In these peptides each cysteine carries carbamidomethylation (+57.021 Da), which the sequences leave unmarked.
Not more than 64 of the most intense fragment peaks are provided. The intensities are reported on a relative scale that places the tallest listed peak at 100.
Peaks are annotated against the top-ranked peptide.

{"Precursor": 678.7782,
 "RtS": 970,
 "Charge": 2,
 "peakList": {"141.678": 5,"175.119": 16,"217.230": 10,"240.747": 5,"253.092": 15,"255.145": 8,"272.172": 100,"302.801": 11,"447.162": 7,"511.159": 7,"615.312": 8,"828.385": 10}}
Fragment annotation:
- 175.119: y1+ +R
- 272.172: y2+ +P
- 828.385: y7+
- 255.145: y2-NH3+
- 511.159: b4-H2O+
- 253.092: int. HD
Potential peptides:
1. EM(ox)HDPSQEDPR (90%)
Chemical formula: C53H81N17O23S | Calculated mass: 1355.5412 Da | Precursor error: +0.5 ppm | Matched intensity: 77% | Cleavages seen: 3 of 10 | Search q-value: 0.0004 | Protein match: Succinate--CoA ligase [ADP-forming] subunit beta (sucC, B4ESR1)

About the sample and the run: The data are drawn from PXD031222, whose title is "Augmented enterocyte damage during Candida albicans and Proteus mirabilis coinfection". Species listed for the study: Candida albicans and Proteus mirabilis HI4320. Recorded for this sample: strain: HI4320; medium: KBM cell culture medium; treatment: none (unconditioned medium); time: 5 h. The peptides result from digestion with trypsin. MS/MS acquired on Q Exactive HF.